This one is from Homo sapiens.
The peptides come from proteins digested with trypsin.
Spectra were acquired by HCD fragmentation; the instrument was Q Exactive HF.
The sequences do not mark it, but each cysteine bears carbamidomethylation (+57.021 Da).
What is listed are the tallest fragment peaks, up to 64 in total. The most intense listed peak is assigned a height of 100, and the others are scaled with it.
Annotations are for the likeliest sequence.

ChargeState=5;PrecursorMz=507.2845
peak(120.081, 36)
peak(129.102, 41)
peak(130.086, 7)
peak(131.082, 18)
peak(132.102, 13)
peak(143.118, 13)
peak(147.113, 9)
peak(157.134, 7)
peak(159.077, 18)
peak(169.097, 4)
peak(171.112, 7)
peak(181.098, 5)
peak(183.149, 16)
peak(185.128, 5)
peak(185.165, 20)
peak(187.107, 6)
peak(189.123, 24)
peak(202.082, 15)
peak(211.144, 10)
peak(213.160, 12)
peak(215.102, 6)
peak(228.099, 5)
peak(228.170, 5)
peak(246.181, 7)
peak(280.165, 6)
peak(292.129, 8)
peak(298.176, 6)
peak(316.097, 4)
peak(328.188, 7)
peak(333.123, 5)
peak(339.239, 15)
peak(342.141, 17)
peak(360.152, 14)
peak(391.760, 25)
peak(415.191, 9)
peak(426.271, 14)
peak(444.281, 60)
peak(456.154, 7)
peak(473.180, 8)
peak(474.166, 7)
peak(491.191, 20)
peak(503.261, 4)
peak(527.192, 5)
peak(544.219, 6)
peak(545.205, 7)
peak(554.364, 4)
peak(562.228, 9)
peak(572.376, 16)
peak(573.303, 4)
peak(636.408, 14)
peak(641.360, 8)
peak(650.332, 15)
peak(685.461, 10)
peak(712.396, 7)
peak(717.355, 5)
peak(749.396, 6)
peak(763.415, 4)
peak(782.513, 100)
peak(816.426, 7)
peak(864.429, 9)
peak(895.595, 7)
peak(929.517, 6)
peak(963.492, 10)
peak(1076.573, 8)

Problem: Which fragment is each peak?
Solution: 147.113 -> y(1), 246.181 -> y(2), 444.281 -> y(4), 572.376 -> y(5), 685.461 -> y(6), 782.513 -> y(7), 391.760 -> y(7)++, 895.595 -> y(8), 159.077 -> b(2), 360.152 -> b(4), 491.191 -> b(5), 562.228 -> b(6), 717.355 -> b(14)++, 129.102 -> y(1)-H2O, 130.086 -> y(1)-NH3, 228.170 -> y(2)-H2O, 426.271 -> y(4)-H2O, 554.364 -> y(5)-H2O, 228.099 -> b(3)-H2O, 342.141 -> b(4)-H2O, 473.180 -> b(5)-H2O, 474.166 -> b(5)-NH3, 544.219 -> b(6)-H2O, 545.205 -> b(6)-NH3, 131.082 -> a(2), 157.134 -> int AI-CO, 169.097 -> int VS-H2O, 183.149 -> int IP-CO, 185.128 -> int AI, 185.165 -> int IV-CO, 187.107 -> int VS, 202.082 -> int SN, 211.144 -> int IP, 213.160 -> int IV, 215.102 -> int VD, 280.165 -> int PTV-H2O, 292.129 -> int SGF, 298.176 -> int PTV, 328.188 -> int IVD, 333.123 -> int SNM, 339.239 -> int PLK, 636.408 -> int PLKPTV, 120.081 -> imm. F

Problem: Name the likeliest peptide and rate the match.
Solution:
- SASNMAIVDVKMVSGFIPLKPTVK: firm, 99%

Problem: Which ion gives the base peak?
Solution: Peak m/z 782.513 -> y(7): the last 7 residues (PLKPTVK), charge 1+.

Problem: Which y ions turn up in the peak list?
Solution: y1, y2, y4, y5, y6, y7 and y8.

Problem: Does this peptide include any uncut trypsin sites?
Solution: 1 in total, after K11.